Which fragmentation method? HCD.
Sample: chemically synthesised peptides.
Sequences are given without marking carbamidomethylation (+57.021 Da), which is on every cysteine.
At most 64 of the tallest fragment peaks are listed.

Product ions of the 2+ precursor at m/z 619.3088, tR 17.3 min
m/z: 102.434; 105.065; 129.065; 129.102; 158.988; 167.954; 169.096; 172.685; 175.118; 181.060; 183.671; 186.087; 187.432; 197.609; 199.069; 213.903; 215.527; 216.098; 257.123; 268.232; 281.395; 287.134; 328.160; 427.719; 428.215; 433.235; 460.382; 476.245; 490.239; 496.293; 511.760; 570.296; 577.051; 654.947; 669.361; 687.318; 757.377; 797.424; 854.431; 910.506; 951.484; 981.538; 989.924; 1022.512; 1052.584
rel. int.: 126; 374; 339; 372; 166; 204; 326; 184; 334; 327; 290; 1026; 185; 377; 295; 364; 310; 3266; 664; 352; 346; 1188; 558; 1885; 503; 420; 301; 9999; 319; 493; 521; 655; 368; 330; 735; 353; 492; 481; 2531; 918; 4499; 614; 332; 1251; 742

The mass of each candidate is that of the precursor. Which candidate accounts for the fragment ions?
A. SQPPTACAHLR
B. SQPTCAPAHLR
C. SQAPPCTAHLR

C = SQAPPCTAHLR. Matched ions (b and y): 5 for A, 5 for B and 11 for C.

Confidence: 99%
Interpreted peaks:
* 175.118 = y1
* 496.293 = y4
* 757.377 = y6
* 854.431 = y7
* 427.719 = y7 2+
* 951.484 = y8
* 476.245 = y8 2+
* 1022.512 = y9
* 511.760 = y9 2+
* 216.098 = b2
* 287.134 = b3
* 199.069 = b2-NH3
* 169.096 = internal AP